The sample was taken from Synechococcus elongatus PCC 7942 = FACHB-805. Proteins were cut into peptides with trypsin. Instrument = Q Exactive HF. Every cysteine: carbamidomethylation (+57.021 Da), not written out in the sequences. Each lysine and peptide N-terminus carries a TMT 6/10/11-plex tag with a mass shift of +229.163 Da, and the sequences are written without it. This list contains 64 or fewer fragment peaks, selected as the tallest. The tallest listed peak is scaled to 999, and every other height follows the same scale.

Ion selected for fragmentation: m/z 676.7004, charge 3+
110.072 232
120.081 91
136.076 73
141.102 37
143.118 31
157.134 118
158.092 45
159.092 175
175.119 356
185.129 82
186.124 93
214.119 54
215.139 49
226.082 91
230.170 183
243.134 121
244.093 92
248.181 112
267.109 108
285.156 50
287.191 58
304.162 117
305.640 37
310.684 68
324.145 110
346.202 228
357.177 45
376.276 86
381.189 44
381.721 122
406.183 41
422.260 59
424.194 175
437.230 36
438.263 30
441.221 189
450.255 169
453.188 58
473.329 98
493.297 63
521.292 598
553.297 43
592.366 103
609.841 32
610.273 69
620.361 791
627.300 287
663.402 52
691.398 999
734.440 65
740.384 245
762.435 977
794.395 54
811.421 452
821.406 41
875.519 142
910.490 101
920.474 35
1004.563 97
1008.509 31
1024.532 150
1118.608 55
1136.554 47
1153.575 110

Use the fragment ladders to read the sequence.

Converting the precursor at m/z 676.7004 (3+) to neutral mass gives 2027.079 Da.

Reading from the C-terminal end, the y series starts at water plus a proton (19.018):
y1 175.119: +156.101 = R
y2 304.162: +129.043 = E
y3 441.221: +137.059 = H
y4 627.300: +186.079 = W
y5 740.384: +113.084 = L/I
y6 811.421: +71.037 = A
y7 910.490: +99.069 = V
y8 1024.532: +114.042 = N
y9 1153.575: +129.043 = E
End of the y ladder to MH+: 874.51 = a gap that this step does not resolve

Beginning at a proton (1.007), read the b ions from the N-terminus:
b1 287.191: +286.184 = G with the terminal +229.16
b2 450.255: +163.064 = Y
b3 521.292: +71.037 = A
b4 620.361: +99.069 = V
b5 691.398: +71.037 = A
b6 762.435: +71.037 = A
b7 875.519: +113.084 = L/I
b8 1004.563: +129.044 = E
b9 1118.608: +114.045 = N

Peptide matched to the spectrum: GYAVAALENVALWHER, computed mass 2027.079 Da. Telling L from I takes more than these masses.

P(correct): 0.99
Fragment assignments:
m/z 110.072: H immonium
m/z 136.076: Y immonium
m/z 157.134: internal AL-CO
m/z 158.092: y1-NH3
m/z 159.092: W immonium
m/z 175.119: y1
m/z 185.129: internal AL
m/z 186.124: internal NV-CO
m/z 214.119: internal NV
m/z 215.139: internal LE-CO
m/z 226.082: internal EN-H2O
m/z 230.170: intact tag
m/z 243.134: internal LE
m/z 244.093: internal EN
m/z 267.109: internal HE
m/z 285.156: internal NVA
m/z 287.191: b1
m/z 304.162: y2
m/z 305.640: y4-NH3(2+)
m/z 324.145: internal WH
m/z 357.177: internal LEN
m/z 422.260: a2
m/z 424.194: y3-NH3
m/z 437.230: internal LWH
m/z 441.221: y3
m/z 450.255: b2
m/z 453.188: internal WHE
m/z 493.297: a3
m/z 521.292: b3
m/z 592.366: a4
m/z 610.273: y4-NH3
m/z 620.361: b4
m/z 627.300: y4
m/z 663.402: a5
m/z 691.398: b5
m/z 734.440: a6
m/z 740.384: y5
m/z 762.435: b6
m/z 794.395: y6-NH3
m/z 811.421: y6
m/z 875.519: b7
m/z 910.490: y7
m/z 1004.563: b8
m/z 1024.532: y8
m/z 1118.608: b9
m/z 1136.554: y9-NH3
m/z 1153.575: y9